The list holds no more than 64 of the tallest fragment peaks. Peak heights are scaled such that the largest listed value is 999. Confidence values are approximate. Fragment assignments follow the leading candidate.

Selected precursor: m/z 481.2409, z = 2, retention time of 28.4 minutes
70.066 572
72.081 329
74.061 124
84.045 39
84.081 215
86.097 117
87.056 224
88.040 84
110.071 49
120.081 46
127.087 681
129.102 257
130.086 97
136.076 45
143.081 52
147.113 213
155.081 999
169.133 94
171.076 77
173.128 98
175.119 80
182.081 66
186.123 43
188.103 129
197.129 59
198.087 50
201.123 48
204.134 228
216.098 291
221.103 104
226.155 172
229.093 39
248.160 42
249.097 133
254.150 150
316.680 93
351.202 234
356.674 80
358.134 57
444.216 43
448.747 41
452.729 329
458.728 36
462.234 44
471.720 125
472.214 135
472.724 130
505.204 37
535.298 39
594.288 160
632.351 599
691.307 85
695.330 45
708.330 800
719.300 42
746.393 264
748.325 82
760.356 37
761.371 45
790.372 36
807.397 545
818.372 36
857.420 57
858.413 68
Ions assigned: 147.11: y1 | 204.13: y2 | 351.20: y3 | 594.29: y5 | 708.33: y6 | 807.40: y7 | 452.73: y8^2 | 155.08: b2 | 254.15: b3 | 129.10: y1-H2O | 130.09: y1-NH3 | 186.12: y2-H2O | 462.23: y4-H2O | 691.31: y6-NH3 | 790.37: y7-NH3 | 444.22: y8-NH3^2 | 127.09: a2 | 226.16: a3 | 472.72: p-NH3^2 | 169.13: int. PV-CO | 197.13: int. PV | 229.09: int. NN | 358.13: int. NNE | 505.20: int. NNEF | 70.07: imm(P) | 72.08: imm(V) | 84.05: imm(E-H2O) | 84.08: imm(K-NH3) | 87.06: imm(N) | 120.08: imm(F)
Peptide call: GPVNNEFGK (99%)
Modified residues: none
Molecular formula: C42H64N12O14
Calculated monoisotopic mass: 960.4665 Da
Intensity explained: 67%
Protein: Zinc finger protein 184 (ZNF184, Q99676)
Position in protein: 177-185
Order taken from the database: N5-E6

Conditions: Sample: Homo sapiens. Sample details: strain: HEK293T; material: cells; genotype: FLAG-KAP1 overexpression. The digestion used trypsin. Data were collected with HCD fragmentation on Q Exactive.